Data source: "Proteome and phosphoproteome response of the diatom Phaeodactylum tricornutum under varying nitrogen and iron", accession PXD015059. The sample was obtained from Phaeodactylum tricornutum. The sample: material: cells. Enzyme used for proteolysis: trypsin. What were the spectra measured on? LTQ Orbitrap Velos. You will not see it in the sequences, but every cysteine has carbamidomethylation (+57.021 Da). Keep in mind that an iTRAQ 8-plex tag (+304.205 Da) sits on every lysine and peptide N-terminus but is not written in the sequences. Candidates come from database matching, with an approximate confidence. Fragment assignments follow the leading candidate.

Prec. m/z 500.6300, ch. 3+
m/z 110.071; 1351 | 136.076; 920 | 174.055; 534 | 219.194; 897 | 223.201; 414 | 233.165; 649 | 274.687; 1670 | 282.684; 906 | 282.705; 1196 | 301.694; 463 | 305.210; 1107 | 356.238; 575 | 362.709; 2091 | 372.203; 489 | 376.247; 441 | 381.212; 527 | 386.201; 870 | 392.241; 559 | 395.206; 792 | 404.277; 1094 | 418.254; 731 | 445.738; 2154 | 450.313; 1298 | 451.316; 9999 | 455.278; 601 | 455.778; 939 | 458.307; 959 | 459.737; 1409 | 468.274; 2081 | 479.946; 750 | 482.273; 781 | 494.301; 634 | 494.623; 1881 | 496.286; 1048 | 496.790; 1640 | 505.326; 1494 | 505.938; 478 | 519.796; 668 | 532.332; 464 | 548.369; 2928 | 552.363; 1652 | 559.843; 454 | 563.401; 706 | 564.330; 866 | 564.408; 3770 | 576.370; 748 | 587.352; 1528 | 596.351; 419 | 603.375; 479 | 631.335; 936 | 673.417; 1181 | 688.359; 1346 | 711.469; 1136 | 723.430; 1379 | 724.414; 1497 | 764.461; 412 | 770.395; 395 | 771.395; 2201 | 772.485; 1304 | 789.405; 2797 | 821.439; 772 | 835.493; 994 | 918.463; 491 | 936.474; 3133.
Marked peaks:
* 451.316 = y1 +K
* 282.705 = y2^2+ +L
* 711.469 = y3 +F
* 356.238 = y3^2+
* 468.274 = b1 +Y
* 631.335 = b2 +Y
* 688.359 = b3 +G
* 789.405 = b4 +T
* 936.474 = b5 +F
* 771.395 = b4-H2O
* 918.463 = b5-H2O
* 494.623 = prec-H2O^3+
* 136.076 = imm Y
* 305.210 = whole tag
First choice: YYGTFLK - 0.99
Modified residues: only the fixed ones
Calculated mass: 1498.8645 Da
Intensity explained: 37%
Cleavages seen: 6 of 6
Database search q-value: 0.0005
From protein: Coatomer subunit zeta (PTTT1_LOCUS42870, A0A8J9SEQ5)
Position in protein: 20-26